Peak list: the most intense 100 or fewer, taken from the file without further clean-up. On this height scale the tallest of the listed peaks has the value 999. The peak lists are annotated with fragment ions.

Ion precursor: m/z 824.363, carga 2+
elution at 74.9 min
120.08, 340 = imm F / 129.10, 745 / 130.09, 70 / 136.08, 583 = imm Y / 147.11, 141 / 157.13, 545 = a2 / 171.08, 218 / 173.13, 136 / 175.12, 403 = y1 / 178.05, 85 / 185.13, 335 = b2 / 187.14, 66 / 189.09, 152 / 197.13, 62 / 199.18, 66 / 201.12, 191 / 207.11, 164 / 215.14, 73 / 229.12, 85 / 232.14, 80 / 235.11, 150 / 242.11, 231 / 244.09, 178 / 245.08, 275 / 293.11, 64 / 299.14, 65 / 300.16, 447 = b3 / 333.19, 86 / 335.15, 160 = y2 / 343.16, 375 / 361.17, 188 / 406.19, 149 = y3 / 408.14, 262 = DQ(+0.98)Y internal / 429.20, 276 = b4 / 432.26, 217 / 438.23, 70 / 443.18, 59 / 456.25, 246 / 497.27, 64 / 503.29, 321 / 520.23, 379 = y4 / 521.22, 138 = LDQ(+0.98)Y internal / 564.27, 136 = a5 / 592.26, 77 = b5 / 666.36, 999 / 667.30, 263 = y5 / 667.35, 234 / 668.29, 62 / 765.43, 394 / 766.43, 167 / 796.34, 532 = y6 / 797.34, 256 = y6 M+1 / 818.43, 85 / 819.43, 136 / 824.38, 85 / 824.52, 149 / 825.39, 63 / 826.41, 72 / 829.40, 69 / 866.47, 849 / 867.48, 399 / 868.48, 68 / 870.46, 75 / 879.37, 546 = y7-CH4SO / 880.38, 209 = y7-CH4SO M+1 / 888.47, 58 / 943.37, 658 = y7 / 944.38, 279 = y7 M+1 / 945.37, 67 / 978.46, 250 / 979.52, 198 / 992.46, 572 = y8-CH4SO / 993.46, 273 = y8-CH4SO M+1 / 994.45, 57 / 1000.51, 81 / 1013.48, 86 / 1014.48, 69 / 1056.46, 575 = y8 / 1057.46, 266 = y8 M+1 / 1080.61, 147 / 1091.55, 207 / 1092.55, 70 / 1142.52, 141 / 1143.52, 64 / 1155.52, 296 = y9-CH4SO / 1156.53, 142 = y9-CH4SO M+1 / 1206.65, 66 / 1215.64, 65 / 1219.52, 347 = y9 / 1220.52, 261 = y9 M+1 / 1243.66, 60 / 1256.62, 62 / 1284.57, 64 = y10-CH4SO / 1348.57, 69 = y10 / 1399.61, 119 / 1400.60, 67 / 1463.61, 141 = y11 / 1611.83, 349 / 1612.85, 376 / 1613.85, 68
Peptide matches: {"ALDQ(+0.98)YLM(+15.99)EFNAC(+57.02)R": 0.99}
Modifications: deamidation on Q4, oxidation on M7 and carbamidomethylation on C12 | Bonds covered: 11 of 12 | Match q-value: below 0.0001 | Protein: Complement component C8 alpha chain (C8A, P07357) | Location: 486-498 | Species: Homo sapiens | Precursor neutral mass: 1646.711 Da

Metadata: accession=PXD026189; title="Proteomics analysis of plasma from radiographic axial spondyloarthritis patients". The material is from Homo sapiens. Experimental condition: material: depleted plasma; treatment: adalimumab; clinical group: axial spondyloarthritis, responder. Peptides were generated by digestion with trypsin. Note that the instrument was Q Exactive HF.